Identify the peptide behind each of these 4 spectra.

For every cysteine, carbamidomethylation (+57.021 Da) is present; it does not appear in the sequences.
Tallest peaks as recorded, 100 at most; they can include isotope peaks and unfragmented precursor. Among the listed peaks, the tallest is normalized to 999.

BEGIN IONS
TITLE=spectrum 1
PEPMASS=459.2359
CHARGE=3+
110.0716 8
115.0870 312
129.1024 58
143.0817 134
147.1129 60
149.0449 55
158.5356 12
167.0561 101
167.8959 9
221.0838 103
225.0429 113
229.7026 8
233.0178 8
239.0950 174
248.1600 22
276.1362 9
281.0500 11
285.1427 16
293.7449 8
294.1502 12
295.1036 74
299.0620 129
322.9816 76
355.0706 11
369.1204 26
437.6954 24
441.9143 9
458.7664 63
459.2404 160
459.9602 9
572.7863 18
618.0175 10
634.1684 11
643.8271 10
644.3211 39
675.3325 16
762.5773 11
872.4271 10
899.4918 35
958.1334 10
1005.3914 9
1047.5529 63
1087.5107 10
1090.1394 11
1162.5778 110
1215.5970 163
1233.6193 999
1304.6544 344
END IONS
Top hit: AAADRLNTSNNTK (prob. 99%)
Error: +0.5 ppm; Intensity explained: 63%; Cleavages seen: 6 of 12; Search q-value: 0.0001; Protein's organism: Escherichia coli
Fragment matches: 147.1129: y1 +K, 248.1600: y2 +T, 1047.5529: y9, 1162.5778: y10 +D, 1233.6193: y11 +A, 1304.6544: y12 +A, 143.0817: b2 +AA, 129.1024: y1-18, 572.7863: y10-18^2+, 1215.5970: y11-18, 643.8271: y12-18^2+, 644.3211: y12-17^2+, 115.0870: a2

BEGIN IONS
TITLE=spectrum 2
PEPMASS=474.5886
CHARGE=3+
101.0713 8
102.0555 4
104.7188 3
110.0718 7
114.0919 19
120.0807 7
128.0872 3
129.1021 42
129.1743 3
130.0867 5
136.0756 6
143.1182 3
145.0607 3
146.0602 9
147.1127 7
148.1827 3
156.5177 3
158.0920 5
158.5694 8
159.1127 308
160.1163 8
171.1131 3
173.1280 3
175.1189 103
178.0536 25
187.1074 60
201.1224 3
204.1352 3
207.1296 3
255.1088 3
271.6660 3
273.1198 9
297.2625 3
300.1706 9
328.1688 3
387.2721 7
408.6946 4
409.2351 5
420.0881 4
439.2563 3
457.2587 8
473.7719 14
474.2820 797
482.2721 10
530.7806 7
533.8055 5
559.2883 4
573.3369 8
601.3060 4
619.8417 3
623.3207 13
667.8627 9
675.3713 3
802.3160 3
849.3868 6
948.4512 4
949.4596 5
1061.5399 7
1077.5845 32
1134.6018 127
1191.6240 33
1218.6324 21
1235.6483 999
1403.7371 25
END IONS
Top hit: SVTGNFSRGEVIR (prob. 90%)
Error: +1.2 ppm; Intensity explained: 61%; Cleavages seen: 8 of 12; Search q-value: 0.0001; Protein's organism: Escherichia coli
Fragment matches: 175.1189: y1 +R, 387.2721: y3 +VI, 573.3369: y5 +GE, 482.2721: y8^2+ +FSR, 1077.5845: y9 +N, 1134.6018: y10 +G, 1235.6483: y11 +T, 667.8627: y12^2+ +V, 187.1074: b2 +SV, 158.0920: y1-17, 530.7806: y9-17^2+, 559.2883: y10-17^2+, 1218.6324: y11-17, 159.1127: a2, 173.1280: int(VT-28), 201.1224: int(VT), 255.1088: int(TGN-18), 273.1198: int(TGN), 102.0555: imm. E, 120.0807: imm. F, 160.1163: a2 isotope

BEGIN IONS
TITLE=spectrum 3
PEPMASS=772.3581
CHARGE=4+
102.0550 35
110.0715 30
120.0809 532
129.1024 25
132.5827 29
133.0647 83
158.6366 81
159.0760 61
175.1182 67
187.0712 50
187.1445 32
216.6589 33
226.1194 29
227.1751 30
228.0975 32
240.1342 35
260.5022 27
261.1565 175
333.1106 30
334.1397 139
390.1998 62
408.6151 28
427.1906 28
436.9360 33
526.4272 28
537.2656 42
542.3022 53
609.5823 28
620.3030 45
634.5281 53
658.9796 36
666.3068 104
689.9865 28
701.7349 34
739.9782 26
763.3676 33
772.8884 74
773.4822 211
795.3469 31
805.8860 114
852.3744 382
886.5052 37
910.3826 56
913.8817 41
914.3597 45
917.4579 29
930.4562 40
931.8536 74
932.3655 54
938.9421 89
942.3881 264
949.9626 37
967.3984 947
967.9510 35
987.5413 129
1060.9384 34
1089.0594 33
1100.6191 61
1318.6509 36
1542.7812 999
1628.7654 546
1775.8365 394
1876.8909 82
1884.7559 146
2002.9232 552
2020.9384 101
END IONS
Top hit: EKDGAVEAEDRVTIDFTGSVDGEEFEGGK (prob. 90%)
Error: +1.1 ppm; Intensity explained: 57%; Cleavages seen: 11 of 28; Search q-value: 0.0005; Protein's organism: Escherichia coli
Fragment matches: 261.1565: y3 +GGK, 390.1998: y4 +E, 537.2656: y5 +F, 666.3068: y6 +E, 795.3469: y7 +E, 852.3744: y8 +G, 967.3984: y9 +D, 1628.7654: b15, 1775.8365: b16 +F, 1876.8909: b17 +T, 938.9421: b17^2+, 2020.9384: b19 +GS, 129.1024: y1-18, 240.1342: b2-18, 805.8860: b15-18^2+, 2002.9232: b19-18, 102.0550: a1, 159.0760: int(TG), 187.0712: int(GE), 334.1397: int(FEG), 120.0809: imm. F

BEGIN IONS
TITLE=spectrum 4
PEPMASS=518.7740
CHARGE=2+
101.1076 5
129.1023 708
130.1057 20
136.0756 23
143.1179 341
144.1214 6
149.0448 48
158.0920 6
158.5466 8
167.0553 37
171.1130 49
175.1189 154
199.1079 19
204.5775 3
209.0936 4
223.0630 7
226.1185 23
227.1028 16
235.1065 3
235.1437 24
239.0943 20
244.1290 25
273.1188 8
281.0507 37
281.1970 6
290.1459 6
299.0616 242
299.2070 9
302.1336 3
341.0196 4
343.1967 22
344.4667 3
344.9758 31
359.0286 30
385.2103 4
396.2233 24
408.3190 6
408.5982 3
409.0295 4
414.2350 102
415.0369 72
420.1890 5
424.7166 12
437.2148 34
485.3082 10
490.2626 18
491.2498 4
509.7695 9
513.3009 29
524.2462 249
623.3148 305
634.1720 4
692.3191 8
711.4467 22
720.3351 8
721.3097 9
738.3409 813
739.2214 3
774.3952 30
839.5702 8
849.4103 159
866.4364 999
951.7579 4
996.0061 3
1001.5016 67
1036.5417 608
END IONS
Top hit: GIKDVSFDR (prob. 99%)
Error: -1.4 ppm; Intensity explained: 73%; Cleavages seen: 8 of 8; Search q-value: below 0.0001; Protein's organism: Escherichia coli
Fragment matches: 175.1189: y1 +R, 290.1459: y2 +D, 437.2148: y3 +F, 524.2462: y4 +S, 623.3148: y5 +V, 738.3409: y6 +D, 866.4364: y7 +K, 490.2626: y8^2+ +I, 171.1130: b2 +GI, 299.2070: b3 +K, 414.2350: b4 +D, 513.3009: b5 +V, 158.0920: y1-17, 273.1188: y2-17, 420.1890: y3-17, 720.3351: y6-18, 721.3097: y6-17, 849.4103: y7-17, 424.7166: y7-18^2+, 281.1970: b3-18, 396.2233: b4-18, 199.1079: b4-17^2+, 143.1179: a2, 485.3082: a5, 509.7695: parent-18^2+, 1036.5417: parent, 235.1065: int(SF), 244.1290: int(KD), 302.1336: int(DVS), 343.1967: int(KDV), 101.1076: imm. K, 144.1214: a2 isotope

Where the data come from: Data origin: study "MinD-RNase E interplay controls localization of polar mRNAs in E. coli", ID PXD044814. organism=Escherichia coli. Peptides were produced with trypsin as the protease. Measurements were performed with Q Exactive Plus as the instrument. Peaks come from MaxQuant's processed lists, in which most multiply charged fragments are given as 1+.